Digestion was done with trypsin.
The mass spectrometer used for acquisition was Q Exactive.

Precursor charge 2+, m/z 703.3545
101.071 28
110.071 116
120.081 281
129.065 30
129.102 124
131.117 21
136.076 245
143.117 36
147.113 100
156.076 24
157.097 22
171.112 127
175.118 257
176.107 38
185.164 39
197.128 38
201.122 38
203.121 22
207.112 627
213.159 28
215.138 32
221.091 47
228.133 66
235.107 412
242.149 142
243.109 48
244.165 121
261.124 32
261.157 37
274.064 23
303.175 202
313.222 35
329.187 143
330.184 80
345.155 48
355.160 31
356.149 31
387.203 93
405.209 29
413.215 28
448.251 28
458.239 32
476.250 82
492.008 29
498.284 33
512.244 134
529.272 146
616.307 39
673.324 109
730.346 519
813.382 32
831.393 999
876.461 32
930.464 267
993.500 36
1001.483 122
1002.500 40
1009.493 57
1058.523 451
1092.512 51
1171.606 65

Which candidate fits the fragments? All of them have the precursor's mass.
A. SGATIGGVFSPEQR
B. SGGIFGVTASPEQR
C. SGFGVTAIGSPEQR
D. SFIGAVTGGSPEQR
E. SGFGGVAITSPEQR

D, namely SFIGAVTGGSPEQR.

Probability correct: 99%
Matched peaks: 175.118 -> y1 | 303.175 -> y2 | 529.272 -> y4 | 616.307 -> y5 | 673.324 -> y6 | 730.346 -> y7 | 831.393 -> y8 | 930.464 -> y9 | 1001.483 -> y10 | 1058.523 -> y11 | 1171.606 -> y12 | 235.107 -> b2 | 405.209 -> b4 | 476.250 -> b5 | 512.244 -> y4-NH3 | 813.382 -> y8-H2O | 330.184 -> b3-H2O | 387.203 -> b4-H2O | 458.239 -> b5-H2O | 207.112 -> a2 | 448.251 -> a5 | 129.065 -> internal GA | 143.117 -> internal IG-CO | 171.112 -> internal IG | 201.122 -> internal VT | 228.133 -> internal GAV | 242.149 -> internal IGA | 261.157 -> internal FI | 355.160 -> internal PEQ | 101.071 -> immonium Q | 120.081 -> immonium F